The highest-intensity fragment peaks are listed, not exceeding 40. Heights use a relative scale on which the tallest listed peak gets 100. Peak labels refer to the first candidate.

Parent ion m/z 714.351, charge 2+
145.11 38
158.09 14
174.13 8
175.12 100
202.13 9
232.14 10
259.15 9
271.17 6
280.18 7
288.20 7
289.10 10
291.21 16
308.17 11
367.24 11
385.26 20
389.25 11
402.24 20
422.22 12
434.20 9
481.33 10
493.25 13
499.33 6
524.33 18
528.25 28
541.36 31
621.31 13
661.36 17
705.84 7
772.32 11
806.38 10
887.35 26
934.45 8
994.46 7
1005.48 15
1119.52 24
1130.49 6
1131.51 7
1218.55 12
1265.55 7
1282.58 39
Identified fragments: 175.12: y1 +R, 541.36: y4 +PLR, 202.13: b1 +(+144.10)-G, 259.15: b2 +G, 528.25: b5 +PGD, 772.32: b7 +ED, 887.35: b8 +D, 158.09: y1-NH3, 524.33: y4-NH3, 174.13: a1, 705.84: prec-NH3^2, 367.24: internal PLR, 145.11: intact tag
Likeliest peptide: (+144.10)-GGPGDEDDPLRR
Confidence: probable, 90%
Modifications: an iTRAQ 4-plex tag on the N-terminus | Chemical formula: C55[13C]3H94N19[15N]O22 | Calculated monoisotopic mass: 1426.6923 Da | Matched intensity: 48% | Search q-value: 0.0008 | From protein: Band 3 anion transport protein (Slc4a1, P04919) | Residues: 382-393 | Taxon: Mus musculus | Precursor neutral mass: 1426.687 Da | Order not fixed by the main ion series: P3-D5, E6-D7, P9-R11
Further peaks fit a co-eluting peptide: (+144.10)-YNAQC(+57.02)QETIR [z=2] - 288.20: y2, 389.25: y3, 422.22: b2, 493.25: b3, 621.31: b4, 806.38: y6, 1005.48: y8, 1119.52: y9

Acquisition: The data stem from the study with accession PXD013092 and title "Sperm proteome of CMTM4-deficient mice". The biological source of the sample is Mus musculus. The sample: material: sperm; itraq mix: Cmtm4 knockout and wild type. enzyme=trypsin. Acquisition was done on Q Exactive.